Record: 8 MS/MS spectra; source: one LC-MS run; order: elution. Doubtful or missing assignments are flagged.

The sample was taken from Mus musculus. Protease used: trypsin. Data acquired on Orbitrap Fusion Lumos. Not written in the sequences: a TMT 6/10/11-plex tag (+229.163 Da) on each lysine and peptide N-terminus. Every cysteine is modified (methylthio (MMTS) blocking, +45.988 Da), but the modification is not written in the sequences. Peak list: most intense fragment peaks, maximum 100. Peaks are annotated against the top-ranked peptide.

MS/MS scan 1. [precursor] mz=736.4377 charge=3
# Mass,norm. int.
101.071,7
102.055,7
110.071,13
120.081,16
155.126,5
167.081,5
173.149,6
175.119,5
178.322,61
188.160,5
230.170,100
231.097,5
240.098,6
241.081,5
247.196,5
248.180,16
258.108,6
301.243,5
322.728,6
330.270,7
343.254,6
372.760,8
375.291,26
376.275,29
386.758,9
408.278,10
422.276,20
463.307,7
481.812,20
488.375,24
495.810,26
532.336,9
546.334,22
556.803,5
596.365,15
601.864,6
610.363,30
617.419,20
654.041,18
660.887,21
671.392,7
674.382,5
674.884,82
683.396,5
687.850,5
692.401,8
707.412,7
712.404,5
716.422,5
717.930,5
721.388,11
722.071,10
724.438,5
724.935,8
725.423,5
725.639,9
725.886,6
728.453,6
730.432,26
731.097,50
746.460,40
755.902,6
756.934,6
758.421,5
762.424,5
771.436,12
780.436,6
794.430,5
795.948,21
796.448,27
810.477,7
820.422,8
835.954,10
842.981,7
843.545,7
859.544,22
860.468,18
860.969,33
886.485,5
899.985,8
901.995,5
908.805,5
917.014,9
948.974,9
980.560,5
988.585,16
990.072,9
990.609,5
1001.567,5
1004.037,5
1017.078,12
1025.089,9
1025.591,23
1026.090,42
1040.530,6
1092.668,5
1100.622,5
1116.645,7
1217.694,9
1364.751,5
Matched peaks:
101.071	immonium Q
102.055	immonium E
120.081	immonium F
230.170	cleaved tag
322.728	b2^2
376.275	y1
386.758	b3^2
422.276	b4^2
495.810	b5^2
546.334	b6^2
610.363	b7^2
730.432	precursor-H2O^3
843.545	b4
988.585	y6
990.609	b5
1116.645	y7
1217.694	y8
1364.751	y9
Candidates, best first:
* GKQAFTQQIEELK	near certain, 99%
Precursor neutral mass: 2206.291 Da

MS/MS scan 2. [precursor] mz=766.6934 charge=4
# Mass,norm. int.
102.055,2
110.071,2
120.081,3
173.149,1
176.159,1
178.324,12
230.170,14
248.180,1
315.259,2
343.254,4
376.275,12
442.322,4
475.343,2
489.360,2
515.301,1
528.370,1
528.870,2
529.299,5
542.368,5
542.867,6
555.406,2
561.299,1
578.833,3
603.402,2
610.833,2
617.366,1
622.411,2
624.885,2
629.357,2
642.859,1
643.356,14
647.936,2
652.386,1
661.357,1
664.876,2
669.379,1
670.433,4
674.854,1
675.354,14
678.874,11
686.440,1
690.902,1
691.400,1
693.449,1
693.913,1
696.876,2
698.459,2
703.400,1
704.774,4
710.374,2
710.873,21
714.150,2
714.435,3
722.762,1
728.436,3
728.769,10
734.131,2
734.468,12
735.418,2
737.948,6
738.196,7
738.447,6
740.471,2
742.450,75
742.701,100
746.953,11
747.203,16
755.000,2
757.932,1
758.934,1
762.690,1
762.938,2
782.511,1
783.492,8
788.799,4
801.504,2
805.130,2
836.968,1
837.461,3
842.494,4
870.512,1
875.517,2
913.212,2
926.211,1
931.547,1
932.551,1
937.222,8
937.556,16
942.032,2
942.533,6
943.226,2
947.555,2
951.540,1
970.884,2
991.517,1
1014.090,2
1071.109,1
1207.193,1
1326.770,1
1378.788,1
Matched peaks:
102.055	immonium E
120.081	immonium F
230.170	cleaved tag
315.259	a1
343.254	b1
376.275	y1
442.322	b2
489.360	y2
542.368	b6^2
542.867	b6^2 13C
555.406	b3
603.402	y3
686.440	y4-H2O
737.948	b9^2
738.447	b9^2 13C
783.492	y5-H2O
801.504	y5
836.968	y12-H3PO4^2
942.032	y14-H3PO4^2
Candidates, best first:
* LVINGKPIT(+79.97)IFQERDPTNIK	likely, 70%
* LVINGKPITIFQERDPT(+79.97)NIK	long shot, 15%
Same sequence; the site is what is uncertain.
Precursor neutral mass: 3062.744 Da

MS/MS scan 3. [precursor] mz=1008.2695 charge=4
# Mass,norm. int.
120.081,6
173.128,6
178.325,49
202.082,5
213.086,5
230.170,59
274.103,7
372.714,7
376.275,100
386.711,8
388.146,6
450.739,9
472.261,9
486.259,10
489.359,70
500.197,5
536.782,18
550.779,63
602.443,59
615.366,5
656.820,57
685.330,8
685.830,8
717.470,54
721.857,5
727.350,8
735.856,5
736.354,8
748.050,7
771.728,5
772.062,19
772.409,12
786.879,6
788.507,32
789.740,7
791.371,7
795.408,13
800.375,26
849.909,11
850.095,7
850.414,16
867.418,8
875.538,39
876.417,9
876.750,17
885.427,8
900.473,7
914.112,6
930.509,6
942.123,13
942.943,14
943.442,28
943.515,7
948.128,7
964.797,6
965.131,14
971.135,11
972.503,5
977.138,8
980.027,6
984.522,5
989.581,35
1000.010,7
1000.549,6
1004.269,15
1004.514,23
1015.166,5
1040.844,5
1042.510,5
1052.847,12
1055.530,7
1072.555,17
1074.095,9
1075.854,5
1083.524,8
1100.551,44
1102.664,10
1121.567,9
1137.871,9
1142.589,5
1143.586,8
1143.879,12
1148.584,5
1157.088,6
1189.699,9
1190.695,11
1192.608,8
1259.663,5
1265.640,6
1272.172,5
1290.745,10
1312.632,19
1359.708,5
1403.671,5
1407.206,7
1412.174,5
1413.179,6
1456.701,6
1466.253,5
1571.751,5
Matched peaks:
202.082	NS internal
213.086	PD internal
230.170	cleaved tag
274.103	DGT internal
376.275	y1
386.711	b4^2
388.146	NSAD internal
450.739	b5^2
486.259	b6^2
489.359	y2
500.197	PDGTE internal
550.779	b7^2
602.443	y3
615.366	ADKA internal
656.820	b9^2
685.330	b10^2
685.830	b10^2 13C
717.470	y4
735.856	b11^2
736.354	b11^2 13C
748.050	b16^3
771.728	b17^3
772.409	b4
788.507	y5
791.371	b12-H2O^2
795.408	b18^3
800.375	b12^2
849.909	b13^2
850.414	b13^2 13C
875.538	y6
876.417	b19^3
876.750	b19^3 13C
885.427	b14^2
900.473	b5
914.112	b20^3
942.943	b15^2
943.442	b15^2 13C
989.581	y7
1072.555	a7
1083.524	b7-NH3
1100.551	b7
1102.664	y8
1121.567	b16^2
1148.584	b17-NH3^2
1157.088	b17^2
1189.699	y9
1190.695	y9 13C
1192.608	b18^2
1272.172	y19-NH3^2
1290.745	y10
1312.632	b9
1359.708	y21^2
1412.174	b21-H2O^2
Candidates, best first:
* QREEQAEPDGTEVADKAAY(+79.97)LTSLNSADLLK	very likely, 85%
* QREEQAEPDGTEVADKAAYLT(+79.97)SLNSADLLK	long shot, 10%
Same sequence; the site is what is uncertain.
Organism: Mus musculus | Precursor neutral mass: 4029.049 Da

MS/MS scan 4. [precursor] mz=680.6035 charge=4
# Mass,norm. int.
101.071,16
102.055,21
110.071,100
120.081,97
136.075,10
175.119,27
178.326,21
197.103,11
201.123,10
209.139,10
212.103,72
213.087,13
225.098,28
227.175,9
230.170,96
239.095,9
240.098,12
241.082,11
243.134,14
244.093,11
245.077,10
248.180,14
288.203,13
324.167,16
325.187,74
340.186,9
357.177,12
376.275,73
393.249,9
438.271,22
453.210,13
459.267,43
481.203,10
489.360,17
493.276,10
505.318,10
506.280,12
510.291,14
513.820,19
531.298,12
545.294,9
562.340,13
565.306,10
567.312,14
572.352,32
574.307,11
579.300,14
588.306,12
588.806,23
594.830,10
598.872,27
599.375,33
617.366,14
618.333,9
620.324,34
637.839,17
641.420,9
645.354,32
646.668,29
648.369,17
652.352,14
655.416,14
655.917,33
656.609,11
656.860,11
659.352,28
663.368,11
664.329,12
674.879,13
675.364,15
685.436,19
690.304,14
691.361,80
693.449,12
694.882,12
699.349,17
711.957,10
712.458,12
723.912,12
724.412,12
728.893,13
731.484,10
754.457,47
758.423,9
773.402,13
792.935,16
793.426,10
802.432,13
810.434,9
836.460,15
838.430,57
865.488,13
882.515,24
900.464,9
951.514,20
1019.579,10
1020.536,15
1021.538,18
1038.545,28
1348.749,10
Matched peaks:
101.071	immonium Q
102.055	immonium E
110.071	immonium H
120.081	immonium F
175.119	y1
230.170	cleaved tag
288.203	y2
324.167	SHV internal
459.267	y4
506.280	b2
510.291	y9-H3PO4^2
572.352	y5
579.300	b8-H2O^2
588.306	b8^2
620.324	b3
637.839	b9^2
663.368	a4
685.436	y6
691.361	b4
723.912	y13-H3PO4^2
724.412	y13-H3PO4^2 13C
728.893	b11-H2O^2
754.457	y7-H3PO4
810.434	a5
838.430	b5
882.515	y8-H3PO4
951.514	b6
1019.579	y9-H3PO4
1020.536	b7-H2O
1021.538	b7-H2O 13C
1038.545	b7
Candidates, best first:
* FENAFLSHVISQHQS(+79.97)LLGNIR	near certain, 99%
Organism: Mus musculus | Precursor neutral mass: 2718.385 Da

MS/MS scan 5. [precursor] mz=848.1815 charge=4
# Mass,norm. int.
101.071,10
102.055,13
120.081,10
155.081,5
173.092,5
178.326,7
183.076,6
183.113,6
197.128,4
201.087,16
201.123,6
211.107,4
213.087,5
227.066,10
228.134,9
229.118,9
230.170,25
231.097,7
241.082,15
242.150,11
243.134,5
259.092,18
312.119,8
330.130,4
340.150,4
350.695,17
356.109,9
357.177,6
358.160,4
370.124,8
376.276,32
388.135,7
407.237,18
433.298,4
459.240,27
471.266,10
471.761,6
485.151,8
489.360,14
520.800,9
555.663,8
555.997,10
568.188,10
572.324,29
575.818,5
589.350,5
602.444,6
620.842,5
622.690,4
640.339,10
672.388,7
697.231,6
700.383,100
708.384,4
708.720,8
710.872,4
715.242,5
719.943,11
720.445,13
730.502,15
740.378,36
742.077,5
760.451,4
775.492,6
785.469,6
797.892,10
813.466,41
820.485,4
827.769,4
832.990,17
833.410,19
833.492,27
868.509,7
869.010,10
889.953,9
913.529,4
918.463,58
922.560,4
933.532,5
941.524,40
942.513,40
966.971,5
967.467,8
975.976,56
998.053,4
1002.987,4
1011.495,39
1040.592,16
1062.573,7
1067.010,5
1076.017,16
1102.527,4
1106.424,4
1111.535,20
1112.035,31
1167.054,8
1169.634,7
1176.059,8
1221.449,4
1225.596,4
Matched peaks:
101.071	immonium Q
102.055	immonium E
173.092	AE-CO internal
183.076	AE-H2O internal
201.087	AE internal
201.123	DL-CO internal
228.134	QV internal
229.118	DL internal
230.170	cleaved tag
231.097	EE-CO internal
241.082	EE-H2O internal
242.150	LQ internal
259.092	EE internal
312.119	AEE-H2O internal
330.130	AEE internal
357.177	DLQ internal
376.276	y1
459.240	b2
489.360	y2
572.324	b3
575.818	y7^2
602.444	y3
640.339	y8^2
672.388	a4
700.383	b4
730.502	y4
740.378	y10^2
785.469	a5
797.892	y11^2
813.466	b5
833.410	y12^2
889.953	y13^2
913.529	a6
918.463	y14^2
941.524	b6
966.971	y15-H2O^2
967.467	y15-NH3^2
975.976	y15^2
1002.987	y16-NH3^2
1011.495	y16^2
1040.592	b7
1067.010	y17-H2O^2
1076.017	y17^2
1102.527	y18-H2O^2
1111.535	y18^2
1112.035	y18^2 13C
1167.054	y19-NH3^2
Candidates, best first:
* NDLQLQVQAEADGLADAEERCDQLIK	near certain, 99%
Organism: Mus musculus | Precursor neutral mass: 3388.697 Da

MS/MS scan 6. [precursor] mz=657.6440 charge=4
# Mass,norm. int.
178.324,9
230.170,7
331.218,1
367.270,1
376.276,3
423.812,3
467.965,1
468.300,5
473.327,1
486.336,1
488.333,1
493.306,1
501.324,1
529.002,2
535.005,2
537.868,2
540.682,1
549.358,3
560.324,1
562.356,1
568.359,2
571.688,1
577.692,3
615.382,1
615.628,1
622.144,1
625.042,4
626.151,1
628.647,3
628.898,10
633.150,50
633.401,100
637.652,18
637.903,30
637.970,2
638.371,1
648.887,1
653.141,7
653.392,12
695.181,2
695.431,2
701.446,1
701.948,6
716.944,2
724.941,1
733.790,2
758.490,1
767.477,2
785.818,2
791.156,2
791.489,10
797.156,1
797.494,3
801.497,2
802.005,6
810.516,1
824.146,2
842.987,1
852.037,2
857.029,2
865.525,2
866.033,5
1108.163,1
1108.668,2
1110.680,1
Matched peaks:
230.170	cleaved tag
331.218	b1
367.270	y2^2
376.276	y1
423.812	y3^2
473.327	a3
486.336	b5^2
488.333	y4^2
501.324	b3
537.868	y5^2
549.358	b7-H3PO4^2
628.898	y7-H2O^2
633.150	precursor-H3PO4^4
633.401	precursor-H3PO4^4 13C
637.903	y7^2
653.141	precursor-H2O^4
653.392	precursor-NH3^4
716.944	y9^2
Candidates, best first:
* TGLIKGS(+79.97)GTAEVELKK	near certain, 98%
Organism: Mus musculus | Precursor neutral mass: 2626.547 Da

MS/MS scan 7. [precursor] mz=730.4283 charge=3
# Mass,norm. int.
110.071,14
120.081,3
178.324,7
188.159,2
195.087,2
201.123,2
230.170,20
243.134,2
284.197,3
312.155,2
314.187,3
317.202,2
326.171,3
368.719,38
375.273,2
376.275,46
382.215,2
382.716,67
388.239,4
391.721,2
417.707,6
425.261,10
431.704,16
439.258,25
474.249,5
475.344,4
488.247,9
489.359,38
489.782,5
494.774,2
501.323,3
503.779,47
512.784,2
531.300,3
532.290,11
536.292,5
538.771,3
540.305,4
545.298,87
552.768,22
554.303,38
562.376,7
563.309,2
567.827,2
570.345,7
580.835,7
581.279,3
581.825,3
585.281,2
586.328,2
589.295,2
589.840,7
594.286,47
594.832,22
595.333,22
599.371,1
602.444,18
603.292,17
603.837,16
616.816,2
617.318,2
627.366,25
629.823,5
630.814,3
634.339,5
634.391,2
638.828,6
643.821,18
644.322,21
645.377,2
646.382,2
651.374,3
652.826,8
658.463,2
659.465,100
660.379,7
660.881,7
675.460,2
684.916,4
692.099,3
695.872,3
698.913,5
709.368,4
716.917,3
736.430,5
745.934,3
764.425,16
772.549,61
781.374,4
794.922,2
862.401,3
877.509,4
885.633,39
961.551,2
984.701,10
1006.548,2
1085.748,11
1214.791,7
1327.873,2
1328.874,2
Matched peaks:
110.071	immonium H
195.087	GH internal
201.123	TV internal
230.170	cleaved tag
243.134	LE internal
284.197	ILG internal
317.202	b1
376.275	y1
382.716	b6-H3PO4^2
388.239	b2
431.704	b6^2
439.258	b7-H3PO4^2
488.247	b7^2
489.359	y2
501.323	b3
503.779	b8-H3PO4^2
552.768	b8^2
554.303	b9-H3PO4^2
570.345	b4-H3PO4
594.286	b9-H2O^2
602.444	y3
603.292	b9^2
603.837	b10-H3PO4^2
627.366	b5-H3PO4
643.821	b10-H2O^2
644.322	b10-H2O^2 13C
652.826	b10^2
659.465	y4
660.379	b11-H3PO4^2
660.881	b11-H3PO4^2 13C
709.368	b11^2
716.917	b12-H3PO4^2
764.425	b6-H3PO4
772.549	y5
862.401	b6
877.509	b7-H3PO4
885.633	y6
984.701	y7
1006.548	b8-H3PO4
1085.748	y8
1214.791	y9
1327.873	y10
1328.874	y10 13C
Candidates, best first:
* SALS(+79.97)GHLETVILGLLK	near certain, 99%
Organism: Mus musculus | Precursor neutral mass: 2188.263 Da
Likely interfering peptide: AAFDM(+15.99)FDADGGGDISVK (3+, m/z 730.70): y2 475.344, y3 562.376, b4 634.339, y4 675.460, b5 781.374, y8 961.551

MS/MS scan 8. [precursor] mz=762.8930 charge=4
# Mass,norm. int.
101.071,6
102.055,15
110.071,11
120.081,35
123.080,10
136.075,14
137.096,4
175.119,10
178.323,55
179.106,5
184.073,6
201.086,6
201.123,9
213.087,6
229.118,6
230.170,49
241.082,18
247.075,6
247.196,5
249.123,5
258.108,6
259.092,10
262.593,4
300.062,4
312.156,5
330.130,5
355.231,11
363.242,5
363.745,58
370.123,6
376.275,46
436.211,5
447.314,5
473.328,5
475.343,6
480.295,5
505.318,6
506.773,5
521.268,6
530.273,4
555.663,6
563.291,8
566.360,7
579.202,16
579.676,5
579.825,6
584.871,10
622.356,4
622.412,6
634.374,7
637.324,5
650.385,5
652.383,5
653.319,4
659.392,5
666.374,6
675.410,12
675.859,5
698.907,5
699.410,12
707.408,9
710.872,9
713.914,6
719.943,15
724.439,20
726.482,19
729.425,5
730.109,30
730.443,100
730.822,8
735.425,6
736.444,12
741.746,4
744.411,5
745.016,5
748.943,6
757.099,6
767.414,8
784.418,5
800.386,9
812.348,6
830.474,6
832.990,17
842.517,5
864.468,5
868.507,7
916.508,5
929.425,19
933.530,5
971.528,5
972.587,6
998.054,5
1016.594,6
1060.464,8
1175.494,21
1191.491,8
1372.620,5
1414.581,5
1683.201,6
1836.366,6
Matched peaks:
102.055	immonium E
120.081	immonium F
136.075	immonium Y
230.170	cleaved tag
355.231	y4-NH3^2
363.745	y4^2
376.275	y1
579.825	y8^2
637.324	b3
675.410	y11-CH4SO^2
707.408	y11^2
726.482	y4
800.386	b4
830.474	y13^2
929.425	b5
1060.464	b6
1175.494	b7
Candidates, best first:
* FMEYEMDLTFVGVVGM(+15.99)LDPPRK	very likely, 90%
Organism: Mus musculus | Precursor neutral mass: 3047.543 Da